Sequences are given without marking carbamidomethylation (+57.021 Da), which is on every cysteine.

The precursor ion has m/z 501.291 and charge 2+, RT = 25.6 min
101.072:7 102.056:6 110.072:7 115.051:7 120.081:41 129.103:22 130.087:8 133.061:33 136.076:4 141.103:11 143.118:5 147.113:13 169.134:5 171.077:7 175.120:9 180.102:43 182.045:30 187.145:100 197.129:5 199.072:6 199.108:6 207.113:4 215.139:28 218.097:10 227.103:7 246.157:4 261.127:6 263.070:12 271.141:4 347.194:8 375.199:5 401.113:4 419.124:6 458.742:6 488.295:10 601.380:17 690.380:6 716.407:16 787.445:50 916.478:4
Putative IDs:
- TLADIK[+114.0429]AR	99%
Modified residues: a diglycine remnant of ubiquitin on K6
Theoretical neutral mass: 1000.5665 Da
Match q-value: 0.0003
Residues the ladder does not order: T1-L2
Labelled peaks: 175.120 -> y1 | 246.157 -> y2 | 488.295 -> y3 | 601.380 -> y4 | 716.407 -> y5 | 787.445 -> y6 | 215.139 -> b2 | 197.129 -> b2-18 | 187.145 -> a2

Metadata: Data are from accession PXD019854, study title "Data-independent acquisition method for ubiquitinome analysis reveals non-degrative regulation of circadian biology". The specimen is from Homo sapiens. Conditions of this sample: strain: U2OS; material: cells; treatment: MG132 (proteasome inhibitor); dose: 10 µM; time: 4 h; medium: DMEM with 10% fetal bovine serum; extract: diGly (K-ε-GG) antibody enrichment; fraction: pool P2. enzyme=trypsin. Instrument and fragmentation method: Q Exactive, HCD.